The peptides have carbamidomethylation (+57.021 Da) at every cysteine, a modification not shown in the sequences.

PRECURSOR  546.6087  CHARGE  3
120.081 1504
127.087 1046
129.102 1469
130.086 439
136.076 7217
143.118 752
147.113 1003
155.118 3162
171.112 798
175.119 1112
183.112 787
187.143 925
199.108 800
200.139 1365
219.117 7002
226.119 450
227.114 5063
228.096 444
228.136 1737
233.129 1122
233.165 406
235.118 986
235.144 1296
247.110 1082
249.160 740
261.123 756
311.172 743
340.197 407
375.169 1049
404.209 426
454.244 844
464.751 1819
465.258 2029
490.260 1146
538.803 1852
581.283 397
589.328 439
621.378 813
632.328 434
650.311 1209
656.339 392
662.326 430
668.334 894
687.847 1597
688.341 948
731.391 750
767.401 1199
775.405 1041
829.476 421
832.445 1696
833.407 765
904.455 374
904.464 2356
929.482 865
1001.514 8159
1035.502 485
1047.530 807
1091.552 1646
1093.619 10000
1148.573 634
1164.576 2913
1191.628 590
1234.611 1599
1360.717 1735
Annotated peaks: 1001.514 = y9; 136.076 = imm Y; 219.117 = a2; 227.114 = y2; 1164.576 = y10; 904.464 = y8; 1234.611 = b11-CH4SO; 687.847 = y12-NH3 2+; 767.401 = y7; 247.110 = b2; 375.169 = b3; 668.334 = y6; 183.112 = b2-CH4SO; 311.172 = b3-CH4SO; 632.328 = y11 2+; 662.326 = internal-PHVQEA; 340.197 = y3
Interpretation: M[+15.9949]VQVYPHVQEAIHA
P(correct): 99%
Mods: oxidation on M1; Precursor mass error: +0.7 ppm; Cleavages seen: 9 of 13; Observed mass: 1636.804 Da; Order not fixed by the main ion series: M1-V2, Q9-A11, H13-A14

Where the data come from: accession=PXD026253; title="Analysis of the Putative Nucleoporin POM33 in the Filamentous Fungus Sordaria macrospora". Derived from Sordaria macrospora. Mycelium grown 3 d in liquid BMM; anti-TagRFP-T immunoprecipitation on Protein G Dynabeads; SDS-PAGE, lanes cut into 4 pieces, tryptic in-gel digestion, C18 StageTips; nanoLC C18 94 min gradient, Q Exactive HF, top10 HCD DDA; MaxQuant LFQ. Experimental condition: material: mycelium; medium: biomalt maize medium (BMM), liquid; time: 3 days growth; extract: anti-TagRFP-T pulldown, in-gel tryptic digest. The digest was prepared with trypsin. Analysis was carried out on Q Exactive HF. Peaks come from MaxQuant's processed lists, in which most multiply charged fragments are given as 1+.